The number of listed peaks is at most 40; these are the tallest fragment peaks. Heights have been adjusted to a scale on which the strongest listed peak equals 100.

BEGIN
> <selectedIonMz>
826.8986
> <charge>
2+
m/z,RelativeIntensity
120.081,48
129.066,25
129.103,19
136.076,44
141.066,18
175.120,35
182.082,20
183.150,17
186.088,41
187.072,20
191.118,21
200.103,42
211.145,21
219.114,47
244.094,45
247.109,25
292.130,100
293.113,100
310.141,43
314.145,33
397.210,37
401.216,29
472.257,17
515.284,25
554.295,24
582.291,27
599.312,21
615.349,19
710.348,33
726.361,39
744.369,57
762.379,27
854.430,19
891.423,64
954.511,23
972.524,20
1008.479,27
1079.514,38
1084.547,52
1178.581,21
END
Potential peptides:
1) FALGTGGSAPLGEGGAQY (90%)
Modified residues: none; Chemical formula: C73H109N19O25; Monoisotopic mass: 1651.7842 Da; Mass error: -0.9 ppm; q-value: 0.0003; From protein: Phenyloxazoline synthase MbtB (mbtB2, A0ABY3YWJ5); Taxon: Streptomyces rimosus
Labelled peaks: y1 at 182.082, y2 at 310.141, y9 at 891.423, b2 at 219.114, b9 at 762.379, b11 at 972.524, y2-H2O at 292.130, y2-NH3 at 293.113, b5-H2O at 472.257, b9-H2O at 744.369, b11-H2O at 954.511, a2 at 191.118, GGA internal at 186.088, GEG internal at 244.094, GGAQ internal at 314.145, PLGE internal at 397.210, immonium F at 120.081, immonium Y at 136.076

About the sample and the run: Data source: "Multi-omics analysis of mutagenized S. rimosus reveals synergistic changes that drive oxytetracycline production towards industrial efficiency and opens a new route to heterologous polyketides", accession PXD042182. The sample was sourced from Streptomyces rimosus subsp. rimosus. Sample conditions: material: cells. Protein digestion was performed with trypsin. Recorded on Q Exactive HF. Where isotope peaks gave a fragment's charge, it was converted to its singly charged m/z.